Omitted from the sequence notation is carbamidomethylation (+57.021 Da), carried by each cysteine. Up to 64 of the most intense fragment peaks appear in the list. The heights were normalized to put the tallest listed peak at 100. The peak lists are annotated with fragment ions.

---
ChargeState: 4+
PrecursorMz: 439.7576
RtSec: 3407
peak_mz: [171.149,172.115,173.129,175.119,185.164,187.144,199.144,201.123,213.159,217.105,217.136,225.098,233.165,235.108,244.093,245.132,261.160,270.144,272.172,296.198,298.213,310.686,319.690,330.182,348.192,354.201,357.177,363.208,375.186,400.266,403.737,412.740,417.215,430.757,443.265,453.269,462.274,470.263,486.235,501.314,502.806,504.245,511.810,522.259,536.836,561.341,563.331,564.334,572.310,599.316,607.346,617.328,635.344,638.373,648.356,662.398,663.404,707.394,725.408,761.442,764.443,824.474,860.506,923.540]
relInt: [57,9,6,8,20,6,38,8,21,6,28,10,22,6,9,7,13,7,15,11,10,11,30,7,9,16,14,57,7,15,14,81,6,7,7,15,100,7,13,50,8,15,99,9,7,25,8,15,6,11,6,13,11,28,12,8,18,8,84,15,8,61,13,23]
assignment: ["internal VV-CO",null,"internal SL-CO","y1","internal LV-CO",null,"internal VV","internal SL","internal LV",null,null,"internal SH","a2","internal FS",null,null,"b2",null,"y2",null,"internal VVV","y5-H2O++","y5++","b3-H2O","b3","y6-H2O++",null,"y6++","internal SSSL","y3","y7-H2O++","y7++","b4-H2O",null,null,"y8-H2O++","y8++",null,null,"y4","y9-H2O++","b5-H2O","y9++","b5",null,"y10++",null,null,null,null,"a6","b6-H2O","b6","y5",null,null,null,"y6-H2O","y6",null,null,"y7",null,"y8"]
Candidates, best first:
  LFSSSLVVVVSHTKPR	0.99
Mods: none
Mass error: -1.7 ppm
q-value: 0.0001
From protein: WD repeat domain phosphoinositide-interacting protein 1 (Wipi1, Q8R3E3)
Species: Mus musculus
Observed mass: 1755.001 Da
Residues the ladder does not order: L1-F2

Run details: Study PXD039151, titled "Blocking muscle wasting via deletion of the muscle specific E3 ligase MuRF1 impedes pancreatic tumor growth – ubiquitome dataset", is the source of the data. Organism of origin: Mus musculus. Conditions of this sample: material: tibialis anterior muscle (pooled); extract: diGly (K-ε-GG) ubiquitin remnant peptide enrichment. Digest: trypsin. Spectra were acquired by HCD fragmentation; the instrument was Orbitrap Fusion Lumos.